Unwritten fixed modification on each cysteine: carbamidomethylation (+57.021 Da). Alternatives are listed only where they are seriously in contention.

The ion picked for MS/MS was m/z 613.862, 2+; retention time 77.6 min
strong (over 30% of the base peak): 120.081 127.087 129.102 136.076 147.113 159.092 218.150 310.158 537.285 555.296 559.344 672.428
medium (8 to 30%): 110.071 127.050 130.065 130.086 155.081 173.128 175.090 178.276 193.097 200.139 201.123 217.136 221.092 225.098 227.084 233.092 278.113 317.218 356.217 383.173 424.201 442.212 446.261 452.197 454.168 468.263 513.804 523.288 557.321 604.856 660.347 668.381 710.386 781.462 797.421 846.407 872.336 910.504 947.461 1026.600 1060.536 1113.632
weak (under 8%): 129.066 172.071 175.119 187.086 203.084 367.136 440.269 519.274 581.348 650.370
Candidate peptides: {"LSK[+226.0776]LLEVAK": "very likely"}
PTMs: biotinylation on K3
Formula: C56H99N13O15S
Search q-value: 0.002
Protein: Bromodomain adjacent to zinc finger domain protein 2B (Baz2b, A2AUY4)
Residues: 1386-1394
Species: Mus musculus
Stretches of unproven order: none
Fragment ions:
147.113: y1
218.150: y2
317.218: y3
446.261: y4
559.344: y5
672.428: y6
1026.600: y7
513.804: y7^2
1113.632: y8
557.321: y8^2
201.123: b2
555.296: b3
668.381: b4
781.462: b5
910.504: b6
129.102: y1-18
130.086: y1-17
200.139: y2-18
537.285: b3-18
650.370: b4-18
173.128: a2
604.856: precursor-18^2
356.217: int LLE
581.348: int K[+226.0776]LL
710.386: int K[+226.0776]LLE

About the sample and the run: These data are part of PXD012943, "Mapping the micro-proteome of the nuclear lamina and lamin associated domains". Origin (species): Mus musculus. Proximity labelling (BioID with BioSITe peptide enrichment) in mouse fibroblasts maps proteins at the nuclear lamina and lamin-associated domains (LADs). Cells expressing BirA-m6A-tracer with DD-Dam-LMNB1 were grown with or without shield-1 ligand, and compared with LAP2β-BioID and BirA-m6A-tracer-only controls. The digest was prepared with trypsin. Precursors were fragmented using HCD; instrument: LTQ Orbitrap.